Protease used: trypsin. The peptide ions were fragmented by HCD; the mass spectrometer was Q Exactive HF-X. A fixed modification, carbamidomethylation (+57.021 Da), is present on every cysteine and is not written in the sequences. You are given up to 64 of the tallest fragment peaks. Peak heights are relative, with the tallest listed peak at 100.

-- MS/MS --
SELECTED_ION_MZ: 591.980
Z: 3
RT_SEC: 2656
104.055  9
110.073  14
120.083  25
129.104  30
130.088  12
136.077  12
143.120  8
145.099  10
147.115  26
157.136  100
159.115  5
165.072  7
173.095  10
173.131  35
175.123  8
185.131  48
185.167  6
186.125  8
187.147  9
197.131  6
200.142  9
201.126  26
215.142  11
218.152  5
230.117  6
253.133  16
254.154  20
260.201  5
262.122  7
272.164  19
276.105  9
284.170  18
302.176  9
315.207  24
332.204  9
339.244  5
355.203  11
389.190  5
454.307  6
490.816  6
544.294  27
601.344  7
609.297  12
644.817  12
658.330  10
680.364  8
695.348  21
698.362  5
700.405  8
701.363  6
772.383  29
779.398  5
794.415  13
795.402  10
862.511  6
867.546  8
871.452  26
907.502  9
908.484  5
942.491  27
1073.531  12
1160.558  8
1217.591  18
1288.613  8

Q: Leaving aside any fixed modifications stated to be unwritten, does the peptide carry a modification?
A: Negative.

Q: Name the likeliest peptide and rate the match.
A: ALSLTAGSMAVNNPYHK, 99%

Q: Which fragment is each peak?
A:
mz,ion
157.136,a2
185.131,b2
173.131,internal LS-28
129.104,y1-18
772.383,y6
942.491,y8
544.294,y4
201.126,internal LS
147.115,y1
871.452,y7
695.348,y13^2+
254.154,b3-18
272.164,b3
1217.591,y11
110.073,immonium H
130.088,y1-17
136.077,immonium Y
1073.531,y9
609.297,y11^2+
644.817,y12^2+
215.142,internal LT
145.099,internal TA-28
173.095,internal TA
795.402,y15^2+
187.147,internal LT-28
276.105,internal GSM
104.055,immonium M
302.176,internal SLT
1288.613,y12
1160.558,y10
230.117,internal TAG
197.131,internal LT-18
389.190,internal SMAV

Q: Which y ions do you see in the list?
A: y1, y4, y6, y7, y8, y9, y10, y11, y12, y13 and y15.